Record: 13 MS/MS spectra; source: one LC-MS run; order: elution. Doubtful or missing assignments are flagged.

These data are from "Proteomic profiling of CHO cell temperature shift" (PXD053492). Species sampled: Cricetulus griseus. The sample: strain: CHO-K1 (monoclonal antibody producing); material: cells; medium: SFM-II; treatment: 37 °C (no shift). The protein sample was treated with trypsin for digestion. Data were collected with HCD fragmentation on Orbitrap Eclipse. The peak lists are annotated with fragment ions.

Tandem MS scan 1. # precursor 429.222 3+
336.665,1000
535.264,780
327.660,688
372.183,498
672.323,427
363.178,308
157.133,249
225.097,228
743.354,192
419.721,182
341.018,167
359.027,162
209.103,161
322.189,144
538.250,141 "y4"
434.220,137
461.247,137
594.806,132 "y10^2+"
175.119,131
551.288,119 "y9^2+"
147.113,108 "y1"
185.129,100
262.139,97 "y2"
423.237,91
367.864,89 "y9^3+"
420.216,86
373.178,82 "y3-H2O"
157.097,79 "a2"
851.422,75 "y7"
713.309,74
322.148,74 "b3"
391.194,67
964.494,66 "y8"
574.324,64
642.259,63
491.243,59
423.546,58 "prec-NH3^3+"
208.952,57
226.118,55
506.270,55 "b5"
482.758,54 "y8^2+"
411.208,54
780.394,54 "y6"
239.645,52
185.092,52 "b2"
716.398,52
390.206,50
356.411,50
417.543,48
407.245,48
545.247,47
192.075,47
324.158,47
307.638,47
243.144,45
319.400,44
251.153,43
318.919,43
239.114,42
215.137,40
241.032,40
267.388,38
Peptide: PSHLANKFEDK - 0.90
Mods: none; Measured neutral mass: 1284.644 Da

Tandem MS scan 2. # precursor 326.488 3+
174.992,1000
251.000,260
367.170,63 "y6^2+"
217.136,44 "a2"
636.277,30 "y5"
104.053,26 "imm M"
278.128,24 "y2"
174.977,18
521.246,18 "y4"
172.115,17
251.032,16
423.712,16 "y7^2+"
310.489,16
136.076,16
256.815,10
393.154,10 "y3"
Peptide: MLPDKDCR - 0.90
Mods: none; Protein match: Cofilin 1, non-muscle (Cfl1, A0A8C2MXJ7); Measured neutral mass: 976.442 Da

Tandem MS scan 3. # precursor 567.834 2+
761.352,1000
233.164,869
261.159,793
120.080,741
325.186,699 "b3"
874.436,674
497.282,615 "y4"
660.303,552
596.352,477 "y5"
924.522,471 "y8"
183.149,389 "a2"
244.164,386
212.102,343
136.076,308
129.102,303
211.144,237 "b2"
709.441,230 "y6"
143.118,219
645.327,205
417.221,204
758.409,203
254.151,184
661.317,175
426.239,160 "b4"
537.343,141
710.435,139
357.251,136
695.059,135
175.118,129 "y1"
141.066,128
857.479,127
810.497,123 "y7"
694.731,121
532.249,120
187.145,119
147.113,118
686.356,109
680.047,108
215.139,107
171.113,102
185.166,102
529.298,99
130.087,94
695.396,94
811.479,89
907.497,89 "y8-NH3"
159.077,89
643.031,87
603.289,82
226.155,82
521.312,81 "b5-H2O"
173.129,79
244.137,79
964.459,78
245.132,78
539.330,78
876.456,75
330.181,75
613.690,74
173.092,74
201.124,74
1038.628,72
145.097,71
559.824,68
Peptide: PLNTIVPPQR - 0.99
Mods: none; Measured neutral mass: 1133.653 Da

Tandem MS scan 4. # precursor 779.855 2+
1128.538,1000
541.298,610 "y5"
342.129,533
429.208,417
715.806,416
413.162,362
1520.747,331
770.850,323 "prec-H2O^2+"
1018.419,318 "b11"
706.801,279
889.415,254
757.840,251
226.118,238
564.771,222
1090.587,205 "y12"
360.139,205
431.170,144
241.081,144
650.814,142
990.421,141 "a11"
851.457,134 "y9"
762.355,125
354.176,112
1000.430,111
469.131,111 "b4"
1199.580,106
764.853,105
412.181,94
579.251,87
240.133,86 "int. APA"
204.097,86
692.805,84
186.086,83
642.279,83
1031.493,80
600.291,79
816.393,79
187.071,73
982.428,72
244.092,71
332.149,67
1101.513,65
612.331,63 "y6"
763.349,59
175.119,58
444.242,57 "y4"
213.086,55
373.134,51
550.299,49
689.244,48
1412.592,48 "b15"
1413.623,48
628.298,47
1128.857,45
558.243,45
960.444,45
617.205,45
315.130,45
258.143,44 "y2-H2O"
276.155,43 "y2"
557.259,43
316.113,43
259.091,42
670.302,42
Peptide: S[+79.9663]ETAPAAPAAAPPAEK - 0.70
Measured neutral mass: 1557.695 Da

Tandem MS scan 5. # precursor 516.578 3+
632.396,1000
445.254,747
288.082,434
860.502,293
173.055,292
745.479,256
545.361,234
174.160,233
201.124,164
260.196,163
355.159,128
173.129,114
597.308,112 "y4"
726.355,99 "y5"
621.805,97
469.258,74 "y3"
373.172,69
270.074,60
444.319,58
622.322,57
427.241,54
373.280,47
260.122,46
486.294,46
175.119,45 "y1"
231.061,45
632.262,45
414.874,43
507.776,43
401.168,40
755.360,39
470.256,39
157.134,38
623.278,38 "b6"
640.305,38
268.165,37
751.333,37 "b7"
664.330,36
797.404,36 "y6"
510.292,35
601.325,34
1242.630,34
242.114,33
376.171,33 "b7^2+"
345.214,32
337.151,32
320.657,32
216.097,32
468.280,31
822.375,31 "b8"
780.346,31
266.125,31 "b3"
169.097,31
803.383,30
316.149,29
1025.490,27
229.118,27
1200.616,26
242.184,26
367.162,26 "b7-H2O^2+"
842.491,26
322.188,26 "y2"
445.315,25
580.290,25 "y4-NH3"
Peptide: AGHIEDQAEQFFR - 0.90
Mods: none; Protein match: GPI-anchor transamidase (Pigk, A0A8C2LJB6); Measured neutral mass: 1546.712 Da

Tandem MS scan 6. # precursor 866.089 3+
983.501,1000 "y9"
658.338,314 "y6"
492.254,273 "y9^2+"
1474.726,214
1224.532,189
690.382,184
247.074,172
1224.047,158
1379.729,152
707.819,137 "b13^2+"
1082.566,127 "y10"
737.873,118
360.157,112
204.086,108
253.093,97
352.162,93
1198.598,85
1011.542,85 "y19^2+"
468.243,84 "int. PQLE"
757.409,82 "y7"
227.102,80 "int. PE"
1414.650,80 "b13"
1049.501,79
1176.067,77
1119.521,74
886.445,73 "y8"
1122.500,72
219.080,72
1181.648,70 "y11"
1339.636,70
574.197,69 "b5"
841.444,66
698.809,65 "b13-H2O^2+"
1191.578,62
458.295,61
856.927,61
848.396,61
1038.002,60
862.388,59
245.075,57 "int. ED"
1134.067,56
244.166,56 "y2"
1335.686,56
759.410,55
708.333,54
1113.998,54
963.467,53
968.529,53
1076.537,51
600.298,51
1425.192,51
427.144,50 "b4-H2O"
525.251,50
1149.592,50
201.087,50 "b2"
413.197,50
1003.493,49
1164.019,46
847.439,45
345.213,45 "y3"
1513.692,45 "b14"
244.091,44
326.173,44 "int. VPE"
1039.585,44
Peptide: EAEDESGTKPQLEVVPEVPTDTPK selected as M+1 - 0.90
Mods: none; Protein match: Lon protease homolog, mitochondrial (Lonp1, A0A9J7G0I4); Measured neutral mass: 2595.245 Da (M+1 peak)

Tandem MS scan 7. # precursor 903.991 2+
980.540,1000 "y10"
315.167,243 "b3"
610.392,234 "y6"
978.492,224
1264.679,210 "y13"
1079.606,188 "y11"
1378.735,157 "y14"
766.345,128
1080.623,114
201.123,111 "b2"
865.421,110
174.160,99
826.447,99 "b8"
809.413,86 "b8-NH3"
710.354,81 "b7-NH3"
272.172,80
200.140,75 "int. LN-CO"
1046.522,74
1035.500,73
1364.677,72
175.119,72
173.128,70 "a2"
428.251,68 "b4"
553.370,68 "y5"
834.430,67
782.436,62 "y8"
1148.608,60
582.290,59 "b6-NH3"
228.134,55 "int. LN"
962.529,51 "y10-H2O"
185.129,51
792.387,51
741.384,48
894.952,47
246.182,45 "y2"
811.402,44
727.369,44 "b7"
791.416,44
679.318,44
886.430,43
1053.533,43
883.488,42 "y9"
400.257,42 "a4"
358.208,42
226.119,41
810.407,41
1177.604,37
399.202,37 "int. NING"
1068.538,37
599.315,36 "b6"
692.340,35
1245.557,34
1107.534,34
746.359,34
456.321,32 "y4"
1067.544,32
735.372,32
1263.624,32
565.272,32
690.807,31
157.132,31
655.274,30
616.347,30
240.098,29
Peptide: SLNINGQVPTGDGPPLVK selected as M+1 - 0.99
Mods: none; Measured neutral mass: 1805.967 Da (M+1 peak)

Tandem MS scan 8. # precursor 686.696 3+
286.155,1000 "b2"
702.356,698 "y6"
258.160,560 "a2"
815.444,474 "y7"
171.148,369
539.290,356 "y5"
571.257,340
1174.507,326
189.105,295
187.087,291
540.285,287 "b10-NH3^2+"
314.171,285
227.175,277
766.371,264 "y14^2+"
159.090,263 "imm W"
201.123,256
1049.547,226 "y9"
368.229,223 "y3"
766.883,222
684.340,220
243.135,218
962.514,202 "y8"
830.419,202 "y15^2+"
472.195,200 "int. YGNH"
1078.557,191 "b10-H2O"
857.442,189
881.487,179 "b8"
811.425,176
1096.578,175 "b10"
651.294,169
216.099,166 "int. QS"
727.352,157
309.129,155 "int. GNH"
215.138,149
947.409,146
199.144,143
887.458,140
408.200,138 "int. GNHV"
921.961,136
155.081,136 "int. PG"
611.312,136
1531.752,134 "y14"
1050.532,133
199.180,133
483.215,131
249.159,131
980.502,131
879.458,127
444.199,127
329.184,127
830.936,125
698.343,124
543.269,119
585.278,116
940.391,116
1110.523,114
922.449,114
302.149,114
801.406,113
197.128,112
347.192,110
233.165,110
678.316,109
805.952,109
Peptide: VWIKPGAEQSFLYGNHVL - 0.99
Mods: none; Measured neutral mass: 2057.066 Da

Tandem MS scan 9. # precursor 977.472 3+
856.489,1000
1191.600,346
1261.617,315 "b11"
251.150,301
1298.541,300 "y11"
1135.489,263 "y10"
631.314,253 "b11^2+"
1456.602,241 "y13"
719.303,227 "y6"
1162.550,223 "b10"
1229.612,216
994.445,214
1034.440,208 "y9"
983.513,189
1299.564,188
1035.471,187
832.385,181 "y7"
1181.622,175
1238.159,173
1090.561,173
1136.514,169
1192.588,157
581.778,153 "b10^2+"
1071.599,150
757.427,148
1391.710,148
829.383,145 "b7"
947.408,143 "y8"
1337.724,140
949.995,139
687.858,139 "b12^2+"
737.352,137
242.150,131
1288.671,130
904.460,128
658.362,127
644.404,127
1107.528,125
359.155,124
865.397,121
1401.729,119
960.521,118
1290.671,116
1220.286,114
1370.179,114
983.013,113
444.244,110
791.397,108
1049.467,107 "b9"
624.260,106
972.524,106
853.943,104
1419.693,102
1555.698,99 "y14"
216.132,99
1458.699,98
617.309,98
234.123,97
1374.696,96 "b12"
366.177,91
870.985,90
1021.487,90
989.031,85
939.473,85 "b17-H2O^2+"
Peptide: YAETHQVYGLVLVSAYTSDLGDENER selected as M+1 - 0.90
Mods: none; Protein match: Serine hydrolase RBBP9 (Rbbp9, G3GVW2); Measured neutral mass: 2929.394 Da (M+1 peak)

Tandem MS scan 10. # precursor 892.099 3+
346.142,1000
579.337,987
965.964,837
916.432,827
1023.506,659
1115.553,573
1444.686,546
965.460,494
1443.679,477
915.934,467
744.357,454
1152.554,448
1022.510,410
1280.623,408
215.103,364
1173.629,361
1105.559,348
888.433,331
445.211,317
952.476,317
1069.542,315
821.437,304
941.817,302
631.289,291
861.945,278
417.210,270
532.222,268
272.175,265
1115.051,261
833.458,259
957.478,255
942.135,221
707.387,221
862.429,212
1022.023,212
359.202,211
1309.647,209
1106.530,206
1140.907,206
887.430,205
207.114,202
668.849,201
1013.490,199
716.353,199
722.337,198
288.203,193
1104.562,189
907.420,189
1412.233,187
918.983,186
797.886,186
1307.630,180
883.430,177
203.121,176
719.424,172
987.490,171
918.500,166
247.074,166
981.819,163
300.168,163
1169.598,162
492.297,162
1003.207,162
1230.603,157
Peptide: not identified
Measured neutral mass: 2673.275 Da

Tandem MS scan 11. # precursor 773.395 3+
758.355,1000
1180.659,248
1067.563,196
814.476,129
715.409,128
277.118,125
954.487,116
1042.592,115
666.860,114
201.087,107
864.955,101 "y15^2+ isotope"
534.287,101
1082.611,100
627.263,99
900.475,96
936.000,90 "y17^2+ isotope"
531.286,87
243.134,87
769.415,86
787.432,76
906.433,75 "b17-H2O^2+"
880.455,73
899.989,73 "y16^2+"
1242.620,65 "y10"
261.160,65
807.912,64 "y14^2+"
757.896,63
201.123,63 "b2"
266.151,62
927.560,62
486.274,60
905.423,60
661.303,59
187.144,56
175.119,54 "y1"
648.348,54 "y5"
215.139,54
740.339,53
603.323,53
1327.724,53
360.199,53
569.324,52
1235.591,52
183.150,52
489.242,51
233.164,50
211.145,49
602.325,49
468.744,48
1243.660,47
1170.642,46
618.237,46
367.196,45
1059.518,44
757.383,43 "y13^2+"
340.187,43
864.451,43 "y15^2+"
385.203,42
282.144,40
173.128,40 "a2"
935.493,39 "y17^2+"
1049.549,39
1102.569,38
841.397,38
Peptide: LSSC[+57.0215]AALTSALTELNHC[+57.0215]LSLR selected as M+1 - 0.90
Mods: carbamidomethylation on C4 and carbamidomethylation on C17; Measured neutral mass: 2317.163 Da (M+1 peak)

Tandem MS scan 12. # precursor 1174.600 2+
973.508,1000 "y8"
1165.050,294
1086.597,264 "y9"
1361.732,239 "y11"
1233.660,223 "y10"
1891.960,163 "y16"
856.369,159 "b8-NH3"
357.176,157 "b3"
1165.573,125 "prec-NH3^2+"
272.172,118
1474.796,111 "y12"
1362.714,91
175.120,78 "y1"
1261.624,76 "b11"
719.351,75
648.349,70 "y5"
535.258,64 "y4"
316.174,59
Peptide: QLDVSSNELQFLPVELC[+57.0215]SLR selected as M+1 - 0.99
Mods: carbamidomethylation on C17; Measured neutral mass: 2347.185 Da (M+1 peak)

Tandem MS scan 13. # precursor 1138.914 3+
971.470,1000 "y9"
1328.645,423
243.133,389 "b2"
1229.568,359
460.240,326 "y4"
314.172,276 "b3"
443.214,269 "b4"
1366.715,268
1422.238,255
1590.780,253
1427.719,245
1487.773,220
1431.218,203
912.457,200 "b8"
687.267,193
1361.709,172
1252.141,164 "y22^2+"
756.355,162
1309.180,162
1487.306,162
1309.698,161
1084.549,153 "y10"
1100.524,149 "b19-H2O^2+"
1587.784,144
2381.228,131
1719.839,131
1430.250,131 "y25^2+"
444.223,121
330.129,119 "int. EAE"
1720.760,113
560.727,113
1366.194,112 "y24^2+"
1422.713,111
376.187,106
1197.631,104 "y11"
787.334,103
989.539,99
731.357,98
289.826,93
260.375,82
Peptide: IEAELQDICNDVLELLDKYLIPNATQPESK - 0.90
Mods: none; Measured neutral mass: 3413.720 Da